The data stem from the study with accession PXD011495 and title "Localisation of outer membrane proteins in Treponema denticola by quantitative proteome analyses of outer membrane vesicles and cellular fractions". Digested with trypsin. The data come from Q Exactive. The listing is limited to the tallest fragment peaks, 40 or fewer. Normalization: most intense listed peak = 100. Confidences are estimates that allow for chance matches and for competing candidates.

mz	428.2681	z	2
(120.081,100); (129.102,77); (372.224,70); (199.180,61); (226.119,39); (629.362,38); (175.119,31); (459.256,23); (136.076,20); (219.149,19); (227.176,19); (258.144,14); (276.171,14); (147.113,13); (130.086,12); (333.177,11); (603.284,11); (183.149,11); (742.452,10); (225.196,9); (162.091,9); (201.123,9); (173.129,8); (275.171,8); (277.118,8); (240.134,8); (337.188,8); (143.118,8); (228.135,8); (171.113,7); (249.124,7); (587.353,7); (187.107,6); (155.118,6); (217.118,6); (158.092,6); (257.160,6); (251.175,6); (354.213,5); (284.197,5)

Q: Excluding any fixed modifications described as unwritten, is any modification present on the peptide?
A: None.

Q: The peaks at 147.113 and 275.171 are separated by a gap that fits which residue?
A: With a residue mass of 128.059, glutamine (Q) matches the gap of 128.058.

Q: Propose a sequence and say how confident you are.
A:
#1 LLGISPQK (confidence 99%)

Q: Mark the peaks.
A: y1-H2O 129.102, y1-NH3 130.086, y1 147.113, a2 199.180, b2 227.176, y2-H2O 257.160, y2-NH3 258.144, y2 275.171, b3 284.197, y3-H2O 354.213, y3 372.224, y4 459.256, y6 629.362, y7 742.452

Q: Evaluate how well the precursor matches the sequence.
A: The m/z calculates to 428.2686, so the error is -1.1 ppm.